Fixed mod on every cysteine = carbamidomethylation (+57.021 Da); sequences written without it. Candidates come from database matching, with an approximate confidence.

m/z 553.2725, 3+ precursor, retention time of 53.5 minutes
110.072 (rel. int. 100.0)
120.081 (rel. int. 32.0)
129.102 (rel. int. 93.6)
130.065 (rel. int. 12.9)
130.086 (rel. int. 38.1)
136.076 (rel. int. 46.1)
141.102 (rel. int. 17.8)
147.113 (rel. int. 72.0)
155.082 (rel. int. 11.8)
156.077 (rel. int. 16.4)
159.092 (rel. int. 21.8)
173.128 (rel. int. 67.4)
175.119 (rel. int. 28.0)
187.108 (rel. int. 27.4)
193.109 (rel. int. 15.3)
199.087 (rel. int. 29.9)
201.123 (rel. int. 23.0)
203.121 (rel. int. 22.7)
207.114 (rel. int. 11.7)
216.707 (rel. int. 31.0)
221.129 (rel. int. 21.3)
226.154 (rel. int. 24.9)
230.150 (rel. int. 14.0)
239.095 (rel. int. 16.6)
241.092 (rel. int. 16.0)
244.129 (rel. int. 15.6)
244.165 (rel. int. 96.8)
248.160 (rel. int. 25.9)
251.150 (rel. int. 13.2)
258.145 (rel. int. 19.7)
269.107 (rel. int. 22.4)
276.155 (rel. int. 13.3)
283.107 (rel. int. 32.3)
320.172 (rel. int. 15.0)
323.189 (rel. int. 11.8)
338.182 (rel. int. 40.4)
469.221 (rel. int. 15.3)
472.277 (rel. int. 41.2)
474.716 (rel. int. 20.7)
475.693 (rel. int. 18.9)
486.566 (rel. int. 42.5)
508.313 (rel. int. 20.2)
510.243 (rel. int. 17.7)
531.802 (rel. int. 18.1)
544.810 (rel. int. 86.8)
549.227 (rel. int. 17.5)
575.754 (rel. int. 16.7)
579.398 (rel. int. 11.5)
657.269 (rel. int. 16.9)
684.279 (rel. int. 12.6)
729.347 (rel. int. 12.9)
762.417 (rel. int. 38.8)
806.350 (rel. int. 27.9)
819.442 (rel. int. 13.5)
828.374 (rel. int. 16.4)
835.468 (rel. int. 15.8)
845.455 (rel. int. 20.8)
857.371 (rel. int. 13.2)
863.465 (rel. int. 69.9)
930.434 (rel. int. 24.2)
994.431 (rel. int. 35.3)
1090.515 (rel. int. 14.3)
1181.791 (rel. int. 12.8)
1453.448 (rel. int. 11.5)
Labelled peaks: 147.113 [y1] | 248.160 [y2] | 508.313 [y4] | 323.189 [y5 2+] | 1090.515 [y9] | 729.347 [y12 2+] | 486.566 [y12 3+] | 201.123 [b2] | 338.182 [b3] | 469.221 [b4] | 575.754 [b10 2+] | 129.102 [y1-H2O] | 130.086 [y1-NH3] | 230.150 [y2-H2O] | 320.172 [b3-H2O] | 173.128 [a2] | 110.072 [imm H] | 120.081 [imm F]
Sequences that fit: {"SLHMVNSDEHFLTK": "secure"}
PTMs: none
Formula: C72H112N20O23S
Precursor mass error: +1.6 ppm
Intensity explained: 36%
Bond coverage: 8 of 13
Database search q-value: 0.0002
Species: Phaffia rhodozyma
Residues the ladder does not order: S1-L2, N6-E9, F11-L12

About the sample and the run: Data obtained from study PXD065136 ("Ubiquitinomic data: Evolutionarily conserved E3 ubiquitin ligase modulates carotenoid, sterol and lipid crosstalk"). Sample origin: Phaffia rhodozyma. The protease here was trypsin. Fragmentation was carried out by HCD, with Q Exactive HF-X as the instrument.